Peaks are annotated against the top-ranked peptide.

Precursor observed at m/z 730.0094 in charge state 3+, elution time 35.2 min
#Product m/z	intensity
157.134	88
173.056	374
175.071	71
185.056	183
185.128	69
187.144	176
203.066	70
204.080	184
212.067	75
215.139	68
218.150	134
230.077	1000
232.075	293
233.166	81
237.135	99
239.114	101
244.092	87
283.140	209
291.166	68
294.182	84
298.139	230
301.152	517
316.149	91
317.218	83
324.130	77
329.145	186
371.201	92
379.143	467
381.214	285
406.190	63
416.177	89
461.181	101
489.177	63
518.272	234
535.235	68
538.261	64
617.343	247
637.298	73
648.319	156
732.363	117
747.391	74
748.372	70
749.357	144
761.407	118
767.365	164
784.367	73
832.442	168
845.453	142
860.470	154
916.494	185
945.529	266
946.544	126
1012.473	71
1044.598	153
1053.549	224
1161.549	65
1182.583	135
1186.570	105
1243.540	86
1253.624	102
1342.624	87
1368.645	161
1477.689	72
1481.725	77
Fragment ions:
| m/z | ion |
|---|---|
| 218.150 | y2 |
| 381.214 | y3 |
| 518.272 | y4 |
| 617.343 | y5 |
| 732.363 | y6 |
| 845.453 | y7 |
| 916.494 | y8 |
| 1053.549 | y9 |
| 1182.583 | y10 |
| 1253.624 | y11 |
| 1368.645 | y12 |
| 1481.725 | y13 |
| 173.056 | b2 |
| 230.077 | b3 |
| 329.145 | b4 |
| 489.177 | b5 |
| 212.067 | b3-H2O |
| 301.152 | a4 |
| 461.181 | a5 |
| 379.143 | internal-C(+57.02)AF |
Candidate: N(+0.98)GGVC(+57.02)AFIDAEHALDVHYAK
Match confidence: 95%
Modified residues: deamidation on N1 and carbamidomethylation on C5
Chemical formula: C96H142N26O31S
Calculated mass: 2187.0055 Da
Error: +0.4 ppm
Explained intensity: 49%
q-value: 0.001
Organism: Helicobacter pylori
Order not shown by the fragments: N1-G2, A6-F7, A19-K20

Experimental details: Experimental condition: organism: Helicobacter pylori. Cleaved with trypsin.